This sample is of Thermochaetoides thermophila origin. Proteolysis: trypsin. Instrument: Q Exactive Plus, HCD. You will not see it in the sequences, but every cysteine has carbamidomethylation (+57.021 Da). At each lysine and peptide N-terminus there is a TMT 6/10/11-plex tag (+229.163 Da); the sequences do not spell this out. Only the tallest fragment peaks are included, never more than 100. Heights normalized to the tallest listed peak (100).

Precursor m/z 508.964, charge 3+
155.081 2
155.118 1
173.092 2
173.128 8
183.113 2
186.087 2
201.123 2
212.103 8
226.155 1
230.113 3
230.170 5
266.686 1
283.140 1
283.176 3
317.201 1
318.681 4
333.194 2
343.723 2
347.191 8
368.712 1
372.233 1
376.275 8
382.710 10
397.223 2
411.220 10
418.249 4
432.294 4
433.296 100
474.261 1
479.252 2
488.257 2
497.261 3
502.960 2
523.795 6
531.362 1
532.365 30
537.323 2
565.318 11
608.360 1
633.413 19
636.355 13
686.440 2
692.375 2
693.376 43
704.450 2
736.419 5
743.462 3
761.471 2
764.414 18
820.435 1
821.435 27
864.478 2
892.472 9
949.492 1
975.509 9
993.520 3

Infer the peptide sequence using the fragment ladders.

The 3+ precursor ion, m/z 508.964, has neutral mass 1523.870 Da.

y series, C-terminal end first, starting from the mass of water plus a proton (19.018):
y1 376.275: +357.257 = K(+229.16)
y2 433.296: +57.021 = G
y3 532.365: +99.069 = V
y4 633.413: +101.048 = T
y5 704.450: +71.037 = A
y6 761.471: +57.021 = G
Subtract the last y ion from the whole peptide (MH+): 763.41 = residues left unassigned

b series read N-terminus first; origin at a proton (1.007):
b1 317.201: +316.194 = S with the terminal +229.16
b2 418.249: +101.048 = T
b3 565.318: +147.069 = F
b4 636.355: +71.037 = A
b5 693.376: +57.021 = G
b6 764.414: +71.038 = A
b7 821.435: +57.021 = G
b8 892.472: +71.037 = A
b9 993.520: +101.048 = T
MH+ minus water minus the last b ion: 513.35 = a gap that may be K(+229.16) + R (this step gives no order)

The peptide assignment is STFAGAGATVGK, for which the calculated mass is 1523.871 Da.

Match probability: 0.99
Peak annotations: 376.275 y1, 433.296 y2, 532.365 y3, 266.686 y3(2+), 633.413 y4, 704.450 y5, 761.471 y6, 317.201 b1, 418.249 b2, 565.318 b3, 636.355 b4, 693.376 b5, 764.414 b6, 821.435 b7, 892.472 b8, 993.520 b9, 686.440 y5-H2O, 343.723 y5-H2O(2+), 743.462 y6-H2O, 372.233 y6-H2O(2+), 975.509 b9-H2O, 537.323 a3, 608.360 a4, 736.419 a6, 864.478 a8, 502.960 prec-H2O(3+), 155.081 int AT-H2O, 173.092 int AT, 173.128 int TV-CO, 183.113 int TV-H2O, 186.087 int GAG, 201.123 int TV, 212.103 int GAT-H2O, 230.113 int GAT, 230.170 whole tag